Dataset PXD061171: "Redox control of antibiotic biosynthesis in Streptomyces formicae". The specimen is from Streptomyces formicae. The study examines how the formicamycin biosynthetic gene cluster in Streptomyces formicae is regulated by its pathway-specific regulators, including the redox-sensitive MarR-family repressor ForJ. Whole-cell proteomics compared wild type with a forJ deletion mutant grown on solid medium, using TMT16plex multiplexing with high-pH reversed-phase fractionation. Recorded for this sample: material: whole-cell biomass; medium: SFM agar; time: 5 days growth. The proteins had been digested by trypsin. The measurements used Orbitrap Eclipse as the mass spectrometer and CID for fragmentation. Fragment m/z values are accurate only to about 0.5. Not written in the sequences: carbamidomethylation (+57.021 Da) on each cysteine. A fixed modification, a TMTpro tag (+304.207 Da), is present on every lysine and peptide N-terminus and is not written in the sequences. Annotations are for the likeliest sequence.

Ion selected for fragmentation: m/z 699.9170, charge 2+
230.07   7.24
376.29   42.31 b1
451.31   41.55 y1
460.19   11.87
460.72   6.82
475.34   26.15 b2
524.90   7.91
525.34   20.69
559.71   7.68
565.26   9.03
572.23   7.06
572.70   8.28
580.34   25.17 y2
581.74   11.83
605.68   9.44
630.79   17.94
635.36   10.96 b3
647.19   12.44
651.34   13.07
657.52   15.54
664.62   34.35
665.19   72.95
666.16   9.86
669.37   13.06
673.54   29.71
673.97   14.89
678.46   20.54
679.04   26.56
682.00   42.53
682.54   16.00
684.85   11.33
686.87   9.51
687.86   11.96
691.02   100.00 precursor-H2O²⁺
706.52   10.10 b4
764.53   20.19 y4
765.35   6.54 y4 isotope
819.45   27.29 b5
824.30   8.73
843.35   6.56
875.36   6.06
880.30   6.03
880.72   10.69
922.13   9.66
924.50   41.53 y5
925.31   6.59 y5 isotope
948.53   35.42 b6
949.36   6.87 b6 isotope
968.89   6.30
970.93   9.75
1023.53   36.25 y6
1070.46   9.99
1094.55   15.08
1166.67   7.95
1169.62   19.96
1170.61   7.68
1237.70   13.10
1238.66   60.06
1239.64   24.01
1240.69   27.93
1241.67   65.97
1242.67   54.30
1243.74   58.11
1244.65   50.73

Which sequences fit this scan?
AVCALEK [99%]

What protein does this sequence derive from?
D-inositol 3-phosphate glycosyltransferase (KY5_0165c, A0A291Q0Y9), residues 155 to 161.

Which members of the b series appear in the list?
b1, b2, b3, b4, b5 and b6.